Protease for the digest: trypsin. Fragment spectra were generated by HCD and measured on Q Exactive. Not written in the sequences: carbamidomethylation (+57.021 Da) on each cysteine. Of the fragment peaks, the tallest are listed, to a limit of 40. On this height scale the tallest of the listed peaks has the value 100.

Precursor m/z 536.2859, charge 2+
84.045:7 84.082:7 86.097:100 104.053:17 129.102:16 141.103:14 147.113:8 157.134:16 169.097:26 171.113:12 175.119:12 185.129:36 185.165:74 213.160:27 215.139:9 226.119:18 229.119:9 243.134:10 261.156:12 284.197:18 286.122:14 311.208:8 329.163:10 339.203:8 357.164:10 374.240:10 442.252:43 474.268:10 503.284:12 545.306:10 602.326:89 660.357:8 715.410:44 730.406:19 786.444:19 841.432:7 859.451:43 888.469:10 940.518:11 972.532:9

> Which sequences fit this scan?
MGPALGAGIER
Probability: 99%

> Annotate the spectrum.
imm L/I = 86.10, y6 = 602.33, y7 = 715.41, y9++ = 442.25, int(AL) = 185.13, int(PA) = 169.10, y8 = 786.44, int(GPA) = 226.12, imm M = 104.05, int(AL-CO) = 157.13, int(PA-CO) = 141.10, b3 = 286.12, int(LG) = 171.11, y1 = 175.12, y10 = 940.52, y4 = 474.27, a4 = 329.16, int(IE) = 243.13, b4 = 357.16, y5 = 545.31, int(IE-CO) = 215.14, int(GPAL) = 339.20, imm E-H2O = 84.05

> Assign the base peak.
m/z 86.097 represents imm L/I, namely the immonium ion of leucine or isoleucine.

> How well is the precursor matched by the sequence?
m/z calculated: 536.2844. Resulting error: +2.8 ppm.